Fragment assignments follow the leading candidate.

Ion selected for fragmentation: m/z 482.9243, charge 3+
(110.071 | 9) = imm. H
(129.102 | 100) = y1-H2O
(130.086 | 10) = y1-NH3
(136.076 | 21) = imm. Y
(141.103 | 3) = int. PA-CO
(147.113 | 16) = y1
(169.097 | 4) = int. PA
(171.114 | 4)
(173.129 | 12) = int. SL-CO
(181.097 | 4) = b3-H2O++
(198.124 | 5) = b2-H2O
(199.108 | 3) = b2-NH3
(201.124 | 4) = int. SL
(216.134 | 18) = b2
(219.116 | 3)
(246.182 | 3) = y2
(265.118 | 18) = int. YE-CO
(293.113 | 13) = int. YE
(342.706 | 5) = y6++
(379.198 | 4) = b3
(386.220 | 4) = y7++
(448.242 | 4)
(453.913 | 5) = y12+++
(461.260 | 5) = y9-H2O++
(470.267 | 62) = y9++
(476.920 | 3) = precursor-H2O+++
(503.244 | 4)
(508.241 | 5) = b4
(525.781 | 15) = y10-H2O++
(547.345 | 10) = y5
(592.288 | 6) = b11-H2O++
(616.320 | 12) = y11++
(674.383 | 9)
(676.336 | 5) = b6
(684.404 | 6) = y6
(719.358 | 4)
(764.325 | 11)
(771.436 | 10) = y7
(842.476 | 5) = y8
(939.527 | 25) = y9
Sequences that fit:
- SKYEPASHSLTVK	0.99
Modified residues: none | Chemical formula: C64H103N17O21 | Monoisotopic mass: 1445.7514 Da | Measured neutral mass: 1445.751 Da | Order not shown by the fragments: S9-T11

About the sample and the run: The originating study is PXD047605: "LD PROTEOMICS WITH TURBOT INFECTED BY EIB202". In terms of species, the sample is from Scophthalmus maximus. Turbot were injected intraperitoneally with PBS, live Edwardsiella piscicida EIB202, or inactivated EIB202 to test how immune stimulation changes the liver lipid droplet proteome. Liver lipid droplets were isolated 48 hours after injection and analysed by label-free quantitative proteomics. Experimental condition: material: liver lipid droplets; time: 48 hours post-injection; treatment: PBS injection (control). Digest: trypsin. Fragment spectra were generated by HCD and measured on Q Exactive HF.